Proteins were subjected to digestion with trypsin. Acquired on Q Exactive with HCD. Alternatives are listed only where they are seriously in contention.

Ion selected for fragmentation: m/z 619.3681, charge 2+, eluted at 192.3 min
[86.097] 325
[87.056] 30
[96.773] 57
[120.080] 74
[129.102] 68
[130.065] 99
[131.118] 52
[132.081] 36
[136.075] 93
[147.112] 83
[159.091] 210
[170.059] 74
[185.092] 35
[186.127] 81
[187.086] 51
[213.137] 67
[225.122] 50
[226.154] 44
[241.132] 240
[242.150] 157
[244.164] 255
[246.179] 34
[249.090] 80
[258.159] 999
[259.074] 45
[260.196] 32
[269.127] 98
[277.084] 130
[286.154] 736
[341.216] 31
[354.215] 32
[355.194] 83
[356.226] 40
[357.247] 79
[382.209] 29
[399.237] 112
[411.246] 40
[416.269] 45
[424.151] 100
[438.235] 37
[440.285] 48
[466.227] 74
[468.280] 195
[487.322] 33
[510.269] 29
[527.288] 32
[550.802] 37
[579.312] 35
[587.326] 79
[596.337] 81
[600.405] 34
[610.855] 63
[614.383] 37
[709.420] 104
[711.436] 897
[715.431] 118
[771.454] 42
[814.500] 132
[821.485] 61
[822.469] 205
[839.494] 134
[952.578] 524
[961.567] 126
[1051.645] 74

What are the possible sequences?
- WVIQPSGLLPK 99%

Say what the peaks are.
258.159 = a2; 711.436 = y7; 286.154 = b2; 952.578 = y9; 86.097 = immonium L/I; 244.164 = y2; 159.091 = immonium W; 822.469 = y8-NH3; 468.280 = y9-NH3(2+); 242.150 = internal IQ; 839.494 = y8; 399.237 = b3; 355.194 = internal PSGL; 147.112 = y1; 357.247 = y3; 1051.645 = y10; 129.102 = y1-H2O; 610.855 = parent-NH3(2+); 821.485 = y8-H2O; 226.154 = y2-H2O; 411.246 = y8-H2O(2+); 614.383 = y6; 185.092 = internal PS; 341.216 = internal VIQ; 510.269 = b4-NH3